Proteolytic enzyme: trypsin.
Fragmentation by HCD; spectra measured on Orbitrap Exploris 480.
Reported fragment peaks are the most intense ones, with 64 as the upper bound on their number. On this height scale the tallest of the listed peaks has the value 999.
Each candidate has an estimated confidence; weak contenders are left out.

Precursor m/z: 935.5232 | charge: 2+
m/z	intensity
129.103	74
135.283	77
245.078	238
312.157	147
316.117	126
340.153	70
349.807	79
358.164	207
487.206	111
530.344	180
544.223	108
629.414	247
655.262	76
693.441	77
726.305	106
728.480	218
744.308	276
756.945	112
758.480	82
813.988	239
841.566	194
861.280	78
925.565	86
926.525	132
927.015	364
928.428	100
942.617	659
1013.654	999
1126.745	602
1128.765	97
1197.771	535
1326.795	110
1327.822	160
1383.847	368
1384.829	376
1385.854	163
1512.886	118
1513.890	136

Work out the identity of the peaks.
b2: 245.078
int(EGE): 316.117
b3-H2O: 340.153
b3: 358.164
b4: 487.206
y4: 530.344
b5: 544.223
y5: 629.414
b6-H2O: 655.262
b7-H2O: 726.305
y6: 728.480
b7: 744.308
y14++: 756.945
y7: 841.566
p-H2O++: 926.525
p-NH3++: 927.015
b9: 928.428
y8: 942.617
y9: 1013.654
y10: 1126.745
y11: 1197.771
y13: 1383.847
y14: 1512.886
y14 iso1: 1513.890

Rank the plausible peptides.
EDIEGEALATLVVNKLR (99%)

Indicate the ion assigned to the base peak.
The ion at m/z 1013.654 is y9, corresponding to the last 9 residues (ATLVVNKLR), charge 1+.

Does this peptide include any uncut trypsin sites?
1; cleavage was missed after K15.

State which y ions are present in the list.
y4, y5, y6, y7, y8, y9, y10, y11, y13 and y14.